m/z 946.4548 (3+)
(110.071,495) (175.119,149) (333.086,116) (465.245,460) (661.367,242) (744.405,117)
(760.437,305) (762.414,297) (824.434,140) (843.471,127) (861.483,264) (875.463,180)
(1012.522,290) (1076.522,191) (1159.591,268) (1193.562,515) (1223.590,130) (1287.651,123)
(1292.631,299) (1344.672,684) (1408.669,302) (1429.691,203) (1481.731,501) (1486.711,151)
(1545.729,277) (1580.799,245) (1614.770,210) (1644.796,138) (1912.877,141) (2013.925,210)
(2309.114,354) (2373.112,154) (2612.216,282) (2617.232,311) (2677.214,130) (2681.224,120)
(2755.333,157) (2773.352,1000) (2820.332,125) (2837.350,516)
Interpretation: [TMTpro]-C[Carbamidomethyl]PVTVC[Carbamidomethyl]GDVHGQFHDLM[Oxidation]ELFR (99%)
Mods: a TMTpro tag on the N-terminus, carbamidomethylation on C1, carbamidomethylation on C6 and oxidation on M17 | Molecular formula: C117[13C]7H190N32[15N]2O36S3 | Monoisotopic mass: 2836.3420 Da | Matched intensity: 81% | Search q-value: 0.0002 | Measured neutral mass: 2836.343 Da | Stretches of unproven order: P2-V3, C6-D8, H14-D15, L16-F20
Ion assignments: 110.071 -> Imm-H; 175.119 -> y1; 333.086 -> internal C[Carbamidomethyl]GD; 465.245 -> b1; 661.367 -> b3; 744.405 -> b4-H2O; 760.437 -> y6-CH4SO; 762.414 -> b4; 824.434 -> y6; 843.471 -> b5-H2O; 861.483 -> b5; 875.463 -> y7-CH4SO; 1012.522 -> y8-CH4SO; 1076.522 -> y8; 1159.591 -> y9-CH4SO; 1193.562 -> b8; 1223.590 -> y9; 1287.651 -> y10-CH4SO; 1292.631 -> b9; 1344.672 -> y11-CH4SO; 1408.669 -> y11; 1429.691 -> b10; 1481.731 -> y12-CH4SO; 1486.711 -> b11; 1545.729 -> y12; 1580.799 -> y13-CH4SO; 1614.770 -> b12; 1644.796 -> y13; 1912.877 -> y16-CH4SO; 2013.925 -> b15; 2309.114 -> y20-CH4SO; 2373.112 -> y20; 2837.350 -> p

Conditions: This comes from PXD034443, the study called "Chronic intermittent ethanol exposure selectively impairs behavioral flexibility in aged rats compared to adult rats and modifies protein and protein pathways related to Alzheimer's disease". Sample origin: Rattus norvegicus. The sample: material: hippocampus; time: young adult (8 weeks old at start); tmt mix: ethanol gavage and water gavage rats; fraction: 2. Cleavage enzyme: trypsin. Instrument: Q Exactive HF.